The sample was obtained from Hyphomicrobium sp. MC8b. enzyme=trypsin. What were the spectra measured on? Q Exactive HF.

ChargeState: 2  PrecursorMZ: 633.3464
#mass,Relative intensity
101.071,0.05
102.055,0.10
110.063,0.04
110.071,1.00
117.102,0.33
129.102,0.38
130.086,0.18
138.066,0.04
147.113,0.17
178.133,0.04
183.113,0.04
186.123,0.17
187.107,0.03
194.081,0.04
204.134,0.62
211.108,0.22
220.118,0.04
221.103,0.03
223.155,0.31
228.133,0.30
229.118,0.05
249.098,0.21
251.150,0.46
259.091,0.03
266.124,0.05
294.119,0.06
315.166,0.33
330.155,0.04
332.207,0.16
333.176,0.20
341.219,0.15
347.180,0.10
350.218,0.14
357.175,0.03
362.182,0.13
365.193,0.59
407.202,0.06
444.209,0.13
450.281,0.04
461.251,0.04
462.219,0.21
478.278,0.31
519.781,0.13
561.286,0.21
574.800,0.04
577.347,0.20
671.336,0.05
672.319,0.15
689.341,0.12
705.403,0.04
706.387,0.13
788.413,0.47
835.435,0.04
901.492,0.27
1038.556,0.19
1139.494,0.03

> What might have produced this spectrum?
{"VQHLVQVEEGK": "very high, 99%"}

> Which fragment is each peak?
y(1) = 147.11 | y(2) = 204.13 | y(3) = 333.18 | y(4) = 462.22 | y(5) = 561.29 | y(6) = 689.34 | y(7) = 788.41 | y(8) = 901.49 | y(9) = 1038.56 | y(9)++ = 519.78 | b(2) = 228.13 | b(3) = 365.19 | b(4) = 478.28 | b(5) = 577.35 | b(6) = 705.40 | y(1)-H2O = 129.10 | y(1)-NH3 = 130.09 | y(2)-H2O = 186.12 | y(2)-NH3 = 187.11 | y(3)-H2O = 315.17 | y(4)-H2O = 444.21 | y(6)-H2O = 671.34 | y(6)-NH3 = 672.32 | y(10)-H2O++ = 574.80 | b(2)-NH3 = 211.11 | b(3)-H2O = 347.18 | b(4)-NH3 = 461.25 | a(4) = 450.28 | int(HL-CO) = 223.16 | int(VE) = 229.12 | int(HL) = 251.15 | int(EE) = 259.09 | int(QH) = 266.12 | int(LVQ) = 341.22 | int(HLV) = 350.22 | int(QVE) = 357.18 | imm(Q) = 101.07 | imm(E) = 102.06 | imm(H) = 110.07

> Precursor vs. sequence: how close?
Error +0.6 ppm vs. calculated m/z 633.3461.

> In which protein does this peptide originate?
Large ribosomal subunit protein uL30 (rpmD, A0A1I7NCP3, Hyphomicrobium facile), residues 53 to 63.

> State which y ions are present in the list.
y1, y2, y3, y4, y5, y6, y7, y8 and y9.